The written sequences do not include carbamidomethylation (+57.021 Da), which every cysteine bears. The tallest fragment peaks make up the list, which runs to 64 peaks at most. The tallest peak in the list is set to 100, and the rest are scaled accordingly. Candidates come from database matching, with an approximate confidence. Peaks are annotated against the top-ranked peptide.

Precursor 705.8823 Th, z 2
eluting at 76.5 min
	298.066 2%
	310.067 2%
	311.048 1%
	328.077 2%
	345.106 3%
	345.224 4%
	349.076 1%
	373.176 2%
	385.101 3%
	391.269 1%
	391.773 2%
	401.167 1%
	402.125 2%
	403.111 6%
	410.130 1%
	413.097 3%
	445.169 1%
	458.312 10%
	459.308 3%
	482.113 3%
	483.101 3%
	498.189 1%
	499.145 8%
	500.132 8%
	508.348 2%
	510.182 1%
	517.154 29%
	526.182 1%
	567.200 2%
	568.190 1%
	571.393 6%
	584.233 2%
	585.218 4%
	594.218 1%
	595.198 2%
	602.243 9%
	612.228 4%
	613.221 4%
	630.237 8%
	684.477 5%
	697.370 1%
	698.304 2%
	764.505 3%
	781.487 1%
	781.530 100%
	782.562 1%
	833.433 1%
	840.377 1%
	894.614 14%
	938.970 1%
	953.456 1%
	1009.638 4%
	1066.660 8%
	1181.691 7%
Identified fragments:
- 345.224: y3 +AVR
- 458.312: y4 +L
- 571.393: y5 +I
- 684.477: y6 +L
- 781.530: y7 +P
- 391.269: y7^2+
- 894.614: y8 +I
- 1009.638: y9 +D
- 1066.660: y10 +G
- 1181.691: y11 +D
- 345.106: b3 +NDD
- 402.125: b4 +G
- 517.154: b5 +D
- 630.237: b6 +I
- 840.377: b8 +PL
- 953.456: b9 +I
- 764.505: y7-17
- 328.077: b3-17
- 385.101: b4-17
- 499.145: b5-18
- 500.132: b5-17
- 612.228: b6-18
- 602.243: a6
- 697.370: precursor-17^2+
- 401.167: int. DGDI
- 403.111: int. DDGD
- 508.348: int. PLILA
Leading candidate: NDDGDIPLILAVR
Assignment confidence: 99%
Modifications: none | Elemental formula: C61H103N17O21 | Precursor mass error: -1.0 ppm | Bonds covered: 9 of 12 | Stretches of unproven order: N1-D2, A11-R13

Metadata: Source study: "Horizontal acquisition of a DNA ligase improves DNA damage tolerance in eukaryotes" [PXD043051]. The sample is from Adineta vaga. Conditions of this sample: material: whole animal soluble protein extract. The protease used was trypsin. Tandem mass spectra were obtained on timsTOF Pro.